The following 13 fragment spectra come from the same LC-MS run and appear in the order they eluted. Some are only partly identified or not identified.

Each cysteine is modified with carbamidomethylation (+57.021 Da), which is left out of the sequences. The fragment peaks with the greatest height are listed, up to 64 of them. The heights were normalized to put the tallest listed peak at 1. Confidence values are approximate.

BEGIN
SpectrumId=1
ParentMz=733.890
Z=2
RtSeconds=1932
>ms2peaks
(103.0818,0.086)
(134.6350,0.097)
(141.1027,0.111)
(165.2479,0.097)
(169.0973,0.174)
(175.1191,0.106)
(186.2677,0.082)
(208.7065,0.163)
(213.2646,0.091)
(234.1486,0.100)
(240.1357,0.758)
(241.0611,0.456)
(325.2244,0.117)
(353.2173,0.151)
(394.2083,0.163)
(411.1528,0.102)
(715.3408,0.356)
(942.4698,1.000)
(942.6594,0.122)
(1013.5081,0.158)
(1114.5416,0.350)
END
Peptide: PAALTAPTSQEQPR, good
Peak identities: 141.1027 a2; 169.0973 b2; 175.1191 y1; 240.1357 b3; 325.2244 a4; 353.2173 b4; 942.4698 y8; 1013.5081 y9; 1114.5416 y10

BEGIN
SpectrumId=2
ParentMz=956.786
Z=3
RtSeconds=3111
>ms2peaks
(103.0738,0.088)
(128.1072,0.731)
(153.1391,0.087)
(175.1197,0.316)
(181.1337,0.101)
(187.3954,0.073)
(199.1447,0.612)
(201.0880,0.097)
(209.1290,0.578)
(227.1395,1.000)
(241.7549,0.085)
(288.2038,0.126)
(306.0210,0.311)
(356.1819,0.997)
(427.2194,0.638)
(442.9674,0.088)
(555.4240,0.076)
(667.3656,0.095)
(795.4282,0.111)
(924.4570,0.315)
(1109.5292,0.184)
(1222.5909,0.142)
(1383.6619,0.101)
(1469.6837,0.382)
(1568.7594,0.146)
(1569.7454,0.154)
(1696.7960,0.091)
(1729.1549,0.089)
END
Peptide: (ac)-LAEAMDSGQNLQVSCLNAEQNQHLR, good
Peak identities: 128.1072 a1; 175.1197 y1; 199.1447 a2; 201.0880 internal AE; 209.1290 b2-H2O; 227.1395 b2; 288.2038 y2; 356.1819 b3; 427.2194 b4; 667.3656 y5; 795.4282 y6; 924.4570 y7; 1109.5292 y9; 1469.6837 y12; 1568.7594 y13; 1696.7960 y14

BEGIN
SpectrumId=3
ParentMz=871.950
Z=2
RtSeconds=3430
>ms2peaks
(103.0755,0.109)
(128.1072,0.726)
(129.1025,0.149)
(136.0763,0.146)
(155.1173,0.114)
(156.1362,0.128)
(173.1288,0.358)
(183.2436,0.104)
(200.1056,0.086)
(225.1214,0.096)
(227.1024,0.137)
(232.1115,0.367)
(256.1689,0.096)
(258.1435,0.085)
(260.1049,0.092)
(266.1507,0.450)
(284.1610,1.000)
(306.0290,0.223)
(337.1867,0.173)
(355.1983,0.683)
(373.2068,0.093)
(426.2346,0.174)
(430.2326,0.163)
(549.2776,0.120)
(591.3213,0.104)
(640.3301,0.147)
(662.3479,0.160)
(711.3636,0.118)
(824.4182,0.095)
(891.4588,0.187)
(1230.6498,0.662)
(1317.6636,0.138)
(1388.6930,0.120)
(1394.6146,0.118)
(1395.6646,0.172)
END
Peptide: (ac)-LQAASPELTQAAIMEK, tentative
Peak identities: 128.1072 a1; 129.1025 y1-H2O; 227.1024 internal PE; 256.1689 a2; 258.1435 y2-H2O; 266.1507 b2-H2O; 284.1610 b2; 337.1867 b3-H2O; 355.1983 b3; 426.2346 b4; 591.3213 y5; 640.3301 internal PELTQA; 662.3479 y6; 891.4588 y8; 1230.6498 y11; 1317.6636 y12; 1388.6930 y13

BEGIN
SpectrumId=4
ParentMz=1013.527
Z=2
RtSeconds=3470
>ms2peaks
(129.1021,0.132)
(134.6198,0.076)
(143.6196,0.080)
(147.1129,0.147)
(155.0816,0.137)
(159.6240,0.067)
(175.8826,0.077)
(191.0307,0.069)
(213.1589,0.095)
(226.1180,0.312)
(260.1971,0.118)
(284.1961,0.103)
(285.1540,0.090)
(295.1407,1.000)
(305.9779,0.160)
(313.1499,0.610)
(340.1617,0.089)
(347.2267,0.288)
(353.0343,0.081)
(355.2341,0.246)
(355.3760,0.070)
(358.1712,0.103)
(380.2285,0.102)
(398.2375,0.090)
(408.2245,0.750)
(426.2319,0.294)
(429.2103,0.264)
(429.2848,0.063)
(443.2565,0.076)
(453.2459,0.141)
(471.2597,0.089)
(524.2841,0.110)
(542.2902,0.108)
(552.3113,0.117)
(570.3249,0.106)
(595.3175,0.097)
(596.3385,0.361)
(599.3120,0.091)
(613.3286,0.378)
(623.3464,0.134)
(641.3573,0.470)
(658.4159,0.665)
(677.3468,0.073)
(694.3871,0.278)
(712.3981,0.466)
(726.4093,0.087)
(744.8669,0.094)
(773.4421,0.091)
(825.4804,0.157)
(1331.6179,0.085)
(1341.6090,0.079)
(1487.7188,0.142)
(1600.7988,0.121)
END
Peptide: (+26)-AGASIIGVNCHFDPTISLK, good
Peak identities: 129.1021 y1-H2O; 147.1129 y1; 155.0816 b2; 226.1180 b3; 260.1971 y2; 284.1961 internal IIG; 285.1540 a4; 295.1407 b4-H2O; 313.1499 b4; 347.2267 y3; 398.2375 a5; 408.2245 b5-H2O; 426.2319 b5; 596.3385 b7; 658.4159 y6; 773.4421 y7; 1331.6179 y11; 1487.7188 y13; 1600.7988 y14

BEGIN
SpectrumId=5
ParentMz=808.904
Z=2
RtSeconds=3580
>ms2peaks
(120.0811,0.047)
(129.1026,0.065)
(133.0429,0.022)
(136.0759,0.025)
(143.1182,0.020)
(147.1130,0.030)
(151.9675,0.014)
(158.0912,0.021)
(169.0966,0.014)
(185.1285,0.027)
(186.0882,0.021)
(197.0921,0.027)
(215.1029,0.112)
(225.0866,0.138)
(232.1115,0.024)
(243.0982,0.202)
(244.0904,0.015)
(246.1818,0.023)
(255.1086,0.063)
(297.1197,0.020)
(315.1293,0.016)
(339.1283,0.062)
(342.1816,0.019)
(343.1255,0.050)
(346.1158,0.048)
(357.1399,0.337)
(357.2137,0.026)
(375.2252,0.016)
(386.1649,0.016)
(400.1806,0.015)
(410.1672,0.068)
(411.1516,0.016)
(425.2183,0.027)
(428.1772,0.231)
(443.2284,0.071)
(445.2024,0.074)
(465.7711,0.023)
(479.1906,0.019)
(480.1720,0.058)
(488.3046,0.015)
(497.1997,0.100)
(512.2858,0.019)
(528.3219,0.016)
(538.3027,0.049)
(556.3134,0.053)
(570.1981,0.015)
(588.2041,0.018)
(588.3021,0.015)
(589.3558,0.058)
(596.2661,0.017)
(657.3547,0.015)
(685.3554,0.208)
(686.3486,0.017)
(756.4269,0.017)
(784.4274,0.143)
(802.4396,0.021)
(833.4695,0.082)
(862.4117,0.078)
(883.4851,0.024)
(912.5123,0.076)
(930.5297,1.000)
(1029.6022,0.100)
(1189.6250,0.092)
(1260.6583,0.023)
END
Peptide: (ac)-AENACVPPFTIEVK, fair
Peak identities: 120.0811 immonium F; 129.1026 y1-H2O; 133.0429 immonium C(cam); 147.1130 y1; 158.0912 internal NA-CO; 186.0882 internal NA; 215.1029 a2; 225.0866 b2-H2O; 243.0982 b2; 244.0904 internal EN; 246.1818 y2; 297.1197 internal ENA-H2O; 315.1293 internal ENA; 339.1283 b3-H2O; 342.1816 internal PPF; 346.1158 internal NAC; 357.1399 b3; 357.2137 y3-H2O; 375.2252 y3; 400.1806 a4; 410.1672 b4-H2O; 411.1516 b4-NH3; 428.1772 b4; 443.2284 internal PPFT; 465.7711 y8++; 488.3046 y4; 556.3134 internal PPFTI; 570.1981 b5-H2O; 588.2041 b5; 588.3021 internal PFTIE; 589.3558 y5; 685.3554 internal PPFTIE; 833.4695 y7; 912.5123 y8-H2O; 930.5297 y8; 1029.6022 y9; 1189.6250 y10; 1260.6583 y11

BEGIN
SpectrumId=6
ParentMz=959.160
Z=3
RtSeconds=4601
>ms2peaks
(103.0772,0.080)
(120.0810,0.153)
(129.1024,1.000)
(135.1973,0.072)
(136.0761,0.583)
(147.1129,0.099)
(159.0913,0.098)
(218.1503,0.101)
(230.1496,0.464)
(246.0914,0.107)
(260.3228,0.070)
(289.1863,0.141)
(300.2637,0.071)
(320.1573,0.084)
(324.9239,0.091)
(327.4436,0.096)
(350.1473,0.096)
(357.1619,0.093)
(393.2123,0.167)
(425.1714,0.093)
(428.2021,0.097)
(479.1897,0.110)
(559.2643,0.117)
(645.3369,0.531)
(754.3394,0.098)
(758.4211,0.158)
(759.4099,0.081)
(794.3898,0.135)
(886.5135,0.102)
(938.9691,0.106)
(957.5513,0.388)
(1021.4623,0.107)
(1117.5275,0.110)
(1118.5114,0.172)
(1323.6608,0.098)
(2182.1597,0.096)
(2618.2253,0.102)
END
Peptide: TKYWELIYEDSM(ox)DLIAKLPCVAAK at M+2, fair; or TKYW(ox)ELIYEDSMDLIAKLPCVAAK at M+2, speculative
Too few site-determining ions to place the modification firmly.
Peak identities for the leading candidate: 129.1024 y1-H2O; 136.0761 immonium Y; 147.1129 y1; 159.0913 immonium W; 218.1503 y2; 230.1496 b2; 289.1863 y3; 350.1473 internal YW; 393.2123 b3; 479.1897 internal YWE; 645.3369 y6; 758.4211 y7; 886.5135 y8; 957.5513 y9

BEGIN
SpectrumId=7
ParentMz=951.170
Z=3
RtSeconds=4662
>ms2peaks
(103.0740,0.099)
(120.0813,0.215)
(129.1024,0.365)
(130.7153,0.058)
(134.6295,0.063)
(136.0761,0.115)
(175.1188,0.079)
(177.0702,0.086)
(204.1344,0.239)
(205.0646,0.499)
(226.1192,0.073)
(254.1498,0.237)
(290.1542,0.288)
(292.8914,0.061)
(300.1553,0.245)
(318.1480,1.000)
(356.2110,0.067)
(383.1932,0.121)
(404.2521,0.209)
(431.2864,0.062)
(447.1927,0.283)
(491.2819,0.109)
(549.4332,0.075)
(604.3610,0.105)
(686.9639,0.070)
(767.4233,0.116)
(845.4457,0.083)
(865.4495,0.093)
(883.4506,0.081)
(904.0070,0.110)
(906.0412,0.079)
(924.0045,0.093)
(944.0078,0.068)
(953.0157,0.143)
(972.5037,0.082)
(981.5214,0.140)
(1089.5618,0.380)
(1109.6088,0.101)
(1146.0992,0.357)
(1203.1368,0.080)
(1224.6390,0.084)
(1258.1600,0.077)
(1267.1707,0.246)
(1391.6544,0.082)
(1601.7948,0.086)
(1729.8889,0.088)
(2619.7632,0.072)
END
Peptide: M(ox)GIEILSFTIKDVYDKVDYLSSLGK at M+1, firm
Peak identities: 120.0813 immonium F; 129.1024 y1-H2O; 136.0761 immonium Y; 177.0702 a2; 204.1344 y2; 205.0646 b2; 254.1498 b3-CH4SO; 290.1542 a3; 300.1553 internal GIE; 318.1480 b3; 383.1932 b4-CH4SO; 404.2521 y4; 447.1927 b4; 491.2819 y5; 604.3610 y6; 767.4233 y7; 865.4495 y15++; 972.5037 y17++; 981.5214 y9; 1089.5618 y19++; 1109.6088 y10; 1146.0992 y20++; 1224.6390 y11; 1258.1600 y22-H2O++; 1267.1707 y22++; 1601.7948 y14; 1729.8889 y15

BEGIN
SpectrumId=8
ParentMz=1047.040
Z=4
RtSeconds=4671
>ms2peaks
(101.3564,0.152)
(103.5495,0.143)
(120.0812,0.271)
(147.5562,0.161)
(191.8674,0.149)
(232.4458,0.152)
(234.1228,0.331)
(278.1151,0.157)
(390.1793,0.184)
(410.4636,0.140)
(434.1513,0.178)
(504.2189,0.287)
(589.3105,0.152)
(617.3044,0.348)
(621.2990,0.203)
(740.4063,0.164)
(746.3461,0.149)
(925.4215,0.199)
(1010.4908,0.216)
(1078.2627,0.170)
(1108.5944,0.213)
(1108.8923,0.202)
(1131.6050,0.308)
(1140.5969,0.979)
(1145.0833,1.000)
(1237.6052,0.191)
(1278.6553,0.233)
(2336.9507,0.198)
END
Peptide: NFQNIFPPSATLHLSNIPPSVTVDDLKNLFIEAGCSVK at M+2, speculative; or NFQNIFPPSATLHLSN(deam)IPPSVTVDDLKNLFIEAGCSVK at M+1, speculative
A deamidated peptide is hard to tell from a heavier isotope of the unmodified one.
Peak identities for the leading candidate: 120.0812 immonium F; 234.1228 a2; 390.1793 b3; 504.2189 b4; 589.3105 a5; 617.3044 b5; 621.2990 y6; 1010.4908 y9; 1140.5969 y32+++; 1145.0833 y21++; 1237.6052 y11

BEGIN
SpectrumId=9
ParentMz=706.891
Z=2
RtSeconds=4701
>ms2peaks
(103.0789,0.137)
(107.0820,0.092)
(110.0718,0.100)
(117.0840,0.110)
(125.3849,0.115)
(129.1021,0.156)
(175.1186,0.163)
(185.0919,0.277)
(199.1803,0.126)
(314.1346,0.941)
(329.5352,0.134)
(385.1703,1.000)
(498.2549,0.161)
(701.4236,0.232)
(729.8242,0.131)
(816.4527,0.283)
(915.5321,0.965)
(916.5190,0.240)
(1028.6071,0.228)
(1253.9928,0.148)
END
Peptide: (+26)-TGEAIVDAALSALR, good
Peak identities: 175.1186 y1; 185.0919 b2; 314.1346 b3; 385.1703 b4; 498.2549 b5; 701.4236 y7; 816.4527 y8; 915.5321 y9; 1028.6071 y10

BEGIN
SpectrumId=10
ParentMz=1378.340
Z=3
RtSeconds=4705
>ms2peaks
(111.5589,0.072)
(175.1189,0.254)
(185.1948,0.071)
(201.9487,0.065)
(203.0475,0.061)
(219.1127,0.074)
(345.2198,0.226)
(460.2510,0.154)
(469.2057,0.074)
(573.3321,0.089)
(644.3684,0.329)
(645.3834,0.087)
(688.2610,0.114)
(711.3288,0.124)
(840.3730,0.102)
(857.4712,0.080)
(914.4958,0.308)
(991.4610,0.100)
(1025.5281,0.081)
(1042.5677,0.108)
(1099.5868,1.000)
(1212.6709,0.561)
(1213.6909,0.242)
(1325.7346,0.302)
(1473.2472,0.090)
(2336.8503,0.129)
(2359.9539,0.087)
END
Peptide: AFVGWYN(deam)GLPENQELEPDLSCDTAVILGQGNVALDVAR at M+1, fair; or AFVGWYNGLPENQELEPDLSCDTAVILGQGNVALDVAR at M+2, speculative; or AFVGWYNGLPEN(deam)QELEPDLSCDTAVILGQGNVALDVAR at M+1, speculative
A deamidated peptide is hard to tell from a heavier isotope of the unmodified one.
Peak identities for the leading candidate: 175.1189 y1; 219.1127 b2; 345.2198 y3; 460.2510 y4; 469.2057 internal PENQ; 573.3321 y5; 644.3684 y6; 688.2610 internal PDLSCD; 711.3288 internal PENQEL; 857.4712 y8; 914.4958 y9; 991.4610 b9-H2O; 1025.5281 y10-NH3; 1042.5677 y10; 1099.5868 y11; 1212.6709 y12; 1325.7346 y13

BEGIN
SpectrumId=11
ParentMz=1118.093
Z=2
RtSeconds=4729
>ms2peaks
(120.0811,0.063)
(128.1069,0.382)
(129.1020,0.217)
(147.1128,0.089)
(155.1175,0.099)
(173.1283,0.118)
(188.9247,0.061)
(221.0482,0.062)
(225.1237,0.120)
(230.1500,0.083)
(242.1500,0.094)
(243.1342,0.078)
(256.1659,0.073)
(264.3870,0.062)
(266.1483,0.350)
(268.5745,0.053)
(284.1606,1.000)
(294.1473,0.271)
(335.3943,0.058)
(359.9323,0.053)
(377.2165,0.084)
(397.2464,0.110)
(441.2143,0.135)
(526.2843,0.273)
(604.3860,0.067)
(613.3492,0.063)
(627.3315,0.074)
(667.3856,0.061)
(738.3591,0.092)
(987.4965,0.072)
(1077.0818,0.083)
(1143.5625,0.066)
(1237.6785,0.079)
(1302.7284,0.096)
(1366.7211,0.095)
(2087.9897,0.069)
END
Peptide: (ac)-LQLETEIEALKEELLFM(ox)K, good
Peak identities: 120.0811 immonium F; 128.1069 a1; 129.1020 y1-H2O; 147.1128 y1; 225.1237 internal LE-H2O; 230.1500 y2-CH4SO; 242.1500 internal QL; 243.1342 internal LE; 256.1659 a2; 266.1483 b2-H2O; 284.1606 b2; 294.1473 y2; 377.2165 y3-CH4SO; 397.2464 b3; 441.2143 y3; 526.2843 b4; 627.3315 b5; 667.3856 y5; 738.3591 b6-H2O; 1237.6785 y10; 1302.7284 y11-CH4SO; 1366.7211 y11

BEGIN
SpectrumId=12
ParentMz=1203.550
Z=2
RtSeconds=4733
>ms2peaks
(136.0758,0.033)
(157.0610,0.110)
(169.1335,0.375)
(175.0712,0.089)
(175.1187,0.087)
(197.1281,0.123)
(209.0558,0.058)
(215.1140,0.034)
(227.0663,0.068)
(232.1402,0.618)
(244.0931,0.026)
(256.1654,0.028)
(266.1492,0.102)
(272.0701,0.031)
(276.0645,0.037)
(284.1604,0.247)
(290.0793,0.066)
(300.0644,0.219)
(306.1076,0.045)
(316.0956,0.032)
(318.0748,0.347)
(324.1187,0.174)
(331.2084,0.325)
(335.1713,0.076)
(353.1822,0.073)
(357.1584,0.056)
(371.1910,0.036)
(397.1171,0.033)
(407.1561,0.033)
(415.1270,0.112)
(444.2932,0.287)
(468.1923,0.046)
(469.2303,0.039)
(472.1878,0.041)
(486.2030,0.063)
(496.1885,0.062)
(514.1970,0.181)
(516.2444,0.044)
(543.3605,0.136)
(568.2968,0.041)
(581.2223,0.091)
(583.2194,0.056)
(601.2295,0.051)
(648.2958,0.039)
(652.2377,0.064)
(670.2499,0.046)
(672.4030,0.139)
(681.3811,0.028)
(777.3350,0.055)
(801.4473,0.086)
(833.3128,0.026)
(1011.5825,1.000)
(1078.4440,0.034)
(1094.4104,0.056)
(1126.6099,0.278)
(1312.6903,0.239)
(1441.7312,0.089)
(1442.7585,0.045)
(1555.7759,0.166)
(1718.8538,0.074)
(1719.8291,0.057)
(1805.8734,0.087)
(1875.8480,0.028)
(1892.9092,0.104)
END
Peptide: (ac)-DCPVSSYNEWDPLEEVIVGR, fair
Peak identities: 136.0758 immonium Y; 157.0610 internal SS-H2O; 169.1335 internal PV-CO; 175.0712 internal SS; 175.1187 y1; 197.1281 internal PV; 215.1140 y2-NH3; 232.1402 y2; 244.0931 internal NE; 266.1492 internal PVS-H2O; 284.1604 internal PVS; 290.0793 a2; 300.0644 b2-H2O; 318.0748 b2; 331.2084 y3; 357.1584 internal CPV; 371.1910 internal PVSS; 397.1171 b3-H2O; 407.1561 internal YNE; 415.1270 b3; 444.2932 y4; 469.2303 internal PLEE; 486.2030 a4; 496.1885 b4-H2O; 514.1970 b4; 543.3605 y5; 568.2968 internal PLEEV; 583.2194 b5-H2O; 601.2295 b5; 648.2958 internal PVSSYN; 670.2499 b6-H2O; 672.4030 y6; 681.3811 internal PLEEVI; 801.4473 y7; 833.3128 b7-H2O; 1011.5825 y9; 1094.4104 b9; 1126.6099 y10; 1312.6903 y11; 1441.7312 y12; 1555.7759 y13; 1718.8538 y14; 1805.8734 y15; 1892.9092 y16

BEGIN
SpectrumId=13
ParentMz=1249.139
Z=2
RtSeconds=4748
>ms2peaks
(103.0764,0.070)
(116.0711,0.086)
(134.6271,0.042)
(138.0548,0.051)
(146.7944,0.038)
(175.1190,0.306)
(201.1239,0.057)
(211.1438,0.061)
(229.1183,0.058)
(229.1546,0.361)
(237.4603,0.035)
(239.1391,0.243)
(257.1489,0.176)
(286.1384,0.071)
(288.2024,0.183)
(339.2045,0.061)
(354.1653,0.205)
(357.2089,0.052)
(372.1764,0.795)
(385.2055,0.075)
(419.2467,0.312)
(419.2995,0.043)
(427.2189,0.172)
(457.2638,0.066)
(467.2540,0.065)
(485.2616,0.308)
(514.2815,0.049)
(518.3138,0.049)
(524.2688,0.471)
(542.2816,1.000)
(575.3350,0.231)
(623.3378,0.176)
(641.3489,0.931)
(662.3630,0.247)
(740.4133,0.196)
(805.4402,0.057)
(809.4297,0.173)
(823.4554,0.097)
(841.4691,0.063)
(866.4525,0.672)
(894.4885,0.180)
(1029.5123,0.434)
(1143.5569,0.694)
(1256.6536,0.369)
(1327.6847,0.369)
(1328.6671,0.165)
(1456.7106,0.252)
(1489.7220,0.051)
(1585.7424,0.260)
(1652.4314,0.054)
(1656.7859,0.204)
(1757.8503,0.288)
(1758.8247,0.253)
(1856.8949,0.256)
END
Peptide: (ac)-TIDIGVVTAEEALNYGFSGVMLR, good
Peak identities: 116.0711 a1; 175.1190 y1; 201.1239 internal VT; 229.1183 internal ID; 229.1546 a2; 239.1391 b2-H2O; 257.1489 b2; 286.1384 internal DIG; 288.2024 y2; 354.1653 b3-H2O; 372.1764 b3; 385.2055 internal DIGV; 419.2467 y3; 457.2638 a4; 467.2540 b4-H2O; 485.2616 b4; 518.3138 y4; 524.2688 b5-H2O; 542.2816 b5; 575.3350 y5; 623.3378 b6-H2O; 641.3489 b6; 662.3630 y6; 740.4133 b7; 809.4297 y7; 823.4554 b8-H2O; 841.4691 b8; 866.4525 y8; 894.4885 b9-H2O; 1029.5123 y9; 1143.5569 y10; 1256.6536 y11; 1327.6847 y12; 1456.7106 y13; 1585.7424 y14; 1656.7859 y15; 1757.8503 y16; 1856.8949 y17

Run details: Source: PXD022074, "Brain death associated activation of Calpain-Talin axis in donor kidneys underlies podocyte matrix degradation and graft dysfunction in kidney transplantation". Sample organism: Homo sapiens. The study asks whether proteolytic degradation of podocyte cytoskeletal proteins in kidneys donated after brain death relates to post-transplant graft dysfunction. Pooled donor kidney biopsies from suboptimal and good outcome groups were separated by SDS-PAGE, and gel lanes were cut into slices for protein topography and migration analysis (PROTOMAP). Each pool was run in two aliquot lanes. Experimental condition: run type: fraction series; material: kidney cortex biopsy, pooled; fraction: gel slice 14. Cleaved with trypsin. Instrument: Q Exactive HF.